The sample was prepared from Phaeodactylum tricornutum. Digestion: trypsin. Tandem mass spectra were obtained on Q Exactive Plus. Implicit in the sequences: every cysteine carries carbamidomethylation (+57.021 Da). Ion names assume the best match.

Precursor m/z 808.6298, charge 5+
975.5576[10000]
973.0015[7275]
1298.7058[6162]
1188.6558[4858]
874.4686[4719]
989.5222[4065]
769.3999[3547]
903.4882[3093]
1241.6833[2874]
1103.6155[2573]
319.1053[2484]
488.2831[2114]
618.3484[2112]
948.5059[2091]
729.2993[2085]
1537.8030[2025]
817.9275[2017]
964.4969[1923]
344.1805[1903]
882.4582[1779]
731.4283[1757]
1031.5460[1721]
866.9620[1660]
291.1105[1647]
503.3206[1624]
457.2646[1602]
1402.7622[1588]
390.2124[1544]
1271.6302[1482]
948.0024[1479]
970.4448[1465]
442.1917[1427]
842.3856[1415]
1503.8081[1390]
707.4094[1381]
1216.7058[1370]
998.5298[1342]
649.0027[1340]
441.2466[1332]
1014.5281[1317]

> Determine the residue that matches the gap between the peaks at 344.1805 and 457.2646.
A residue mass of 113.0841, that of leucine or isoleucine (L/I), matches the observed gap of 113.0841.

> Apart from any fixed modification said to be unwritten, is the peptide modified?
No.

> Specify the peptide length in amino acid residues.
A total of 35 residues.

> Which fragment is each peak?
y5 at 618.3484, y8 at 975.5576, y8²⁺ at 488.2831, y9 at 1103.6155, y10 at 1216.7058, y12 at 1402.7622, y13 at 1503.8081, y15²⁺ at 866.9620, y17²⁺ at 973.0015, y17³⁺ at 649.0027, b3 at 344.1805, b4 at 457.2646, b6 at 707.4094, b13 at 1537.8030, b13²⁺ at 769.3999, b14²⁺ at 817.9275, b15²⁺ at 874.4686, b16²⁺ at 948.0024, b17²⁺ at 998.5298, b17-H2O²⁺ at 989.5222, internal PDTQ at 442.1917, b16²⁺ iso1 at 948.5059

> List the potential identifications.
TIEIIHPLDRDAYPIFTVPDTQTGEIQPFLDSLRK (99%)

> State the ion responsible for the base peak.
Assignment for m/z 975.5576: y8, i.e. the last 8 residues (PFLDSLRK), charge 1+.

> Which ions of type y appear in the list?
y5, y8, y9, y10, y12, y13, y15 and y17.

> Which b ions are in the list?
b3, b4, b6, b13, b14, b15, b16 and b17.

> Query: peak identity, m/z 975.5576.
m/z 975.5576 is labelled y8, which refers to the last 8 residues (PFLDSLRK), charge 1+.